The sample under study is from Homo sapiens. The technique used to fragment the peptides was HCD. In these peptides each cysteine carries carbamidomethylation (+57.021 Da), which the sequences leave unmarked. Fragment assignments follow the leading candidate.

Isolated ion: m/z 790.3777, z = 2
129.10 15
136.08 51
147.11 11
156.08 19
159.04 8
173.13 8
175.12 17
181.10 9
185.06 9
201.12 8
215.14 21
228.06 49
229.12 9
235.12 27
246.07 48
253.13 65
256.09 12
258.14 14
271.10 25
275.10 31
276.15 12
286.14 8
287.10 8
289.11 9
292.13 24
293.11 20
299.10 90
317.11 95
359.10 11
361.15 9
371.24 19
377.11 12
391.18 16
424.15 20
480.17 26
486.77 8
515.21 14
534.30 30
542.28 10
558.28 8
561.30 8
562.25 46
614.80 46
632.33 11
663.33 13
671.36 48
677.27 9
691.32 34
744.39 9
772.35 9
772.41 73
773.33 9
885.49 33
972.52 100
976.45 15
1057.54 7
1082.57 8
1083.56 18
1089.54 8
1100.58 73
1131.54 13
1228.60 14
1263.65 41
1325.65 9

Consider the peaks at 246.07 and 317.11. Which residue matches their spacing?
The separation is 71.04, consistent with alanine (A) at residue mass 71.04.

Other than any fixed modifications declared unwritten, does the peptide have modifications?
Yes. To report: carbamylation on the N-terminus.

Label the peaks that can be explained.
972.52 -> y8 | 317.11 -> b3 | 299.10 -> b3-H2O | 772.41 -> y6 | 1100.58 -> y9 | 136.08 -> Y immonium | 228.06 -> b2-H2O | 246.07 -> b2 | 671.36 -> y5 | 1263.65 -> y10 | 885.49 -> y7 | 534.30 -> y4 | 480.17 -> b4 | 292.13 -> int(YQ) | 215.14 -> y2 | 371.24 -> y3 | 1083.56 -> y9-NH3 | 632.33 -> y10++ | 542.28 -> y9-NH3++ | 289.11 -> a3 | 486.77 -> y8++ | 173.13 -> int(SI-CO) | 558.28 -> int(THYR) | 1082.57 -> y9-H2O | 201.12 -> int(SI) | 159.04 -> b1

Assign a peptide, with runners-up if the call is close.
(carb)-DSAYQSITHYRPV, confident, 99%

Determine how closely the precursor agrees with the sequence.
Theoretical m/z 790.3786; mass error -1.2 ppm.